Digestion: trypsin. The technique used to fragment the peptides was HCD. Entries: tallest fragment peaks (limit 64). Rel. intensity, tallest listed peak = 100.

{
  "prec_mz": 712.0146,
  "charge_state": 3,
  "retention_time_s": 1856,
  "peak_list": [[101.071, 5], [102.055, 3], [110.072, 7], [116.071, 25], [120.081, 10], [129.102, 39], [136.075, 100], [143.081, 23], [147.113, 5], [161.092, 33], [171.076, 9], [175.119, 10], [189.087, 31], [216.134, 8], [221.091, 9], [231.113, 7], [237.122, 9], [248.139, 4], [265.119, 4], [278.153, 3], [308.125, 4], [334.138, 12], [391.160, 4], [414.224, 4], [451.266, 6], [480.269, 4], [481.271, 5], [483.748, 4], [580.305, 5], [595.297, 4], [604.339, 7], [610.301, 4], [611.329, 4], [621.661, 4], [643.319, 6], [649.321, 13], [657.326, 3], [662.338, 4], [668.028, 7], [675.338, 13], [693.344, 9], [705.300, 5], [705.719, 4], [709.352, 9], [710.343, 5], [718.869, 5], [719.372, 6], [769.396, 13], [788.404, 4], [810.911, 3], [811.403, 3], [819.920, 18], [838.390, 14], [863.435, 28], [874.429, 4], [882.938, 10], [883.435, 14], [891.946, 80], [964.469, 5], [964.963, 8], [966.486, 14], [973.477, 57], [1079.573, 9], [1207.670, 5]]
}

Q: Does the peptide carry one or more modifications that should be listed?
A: Nope.

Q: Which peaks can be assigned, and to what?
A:
- y(1), 175.119
- y(3), 451.266
- y(4), 580.305
- y(5), 709.352
- y(6), 838.390
- y(7), 966.486
- y(7)++, 483.748
- y(8), 1079.573
- y(9), 1207.670
- y(9)++, 604.339
- y(11)++, 718.869
- y(12)++, 769.396
- y(13)++, 819.920
- y(14)++, 863.435
- y(15)++, 891.946
- y(16)++, 973.477
- y(16)+++, 649.321
- b(2), 189.087
- y(13)-H2O++, 810.911
- y(13)-NH3++, 811.403
- y(15)-H2O++, 882.938
- y(15)-NH3++, 883.435
- y(16)-H2O++, 964.469
- y(16)-NH3++, 964.963
- b(2)-H2O, 171.076
- b(3)-H2O, 334.138
- b(4)-H2O, 391.160
- a(2), 161.092
- int(YG), 221.091
- int(TY-CO), 237.122
- int(TY), 265.119
- int(YGS), 308.125
- immonium E, 102.055
- immonium Y, 136.075
- y(11)++ isotope, 719.372

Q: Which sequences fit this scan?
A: STYGSTTNDKLKEEELYR
Estimated confidence: confident, 99%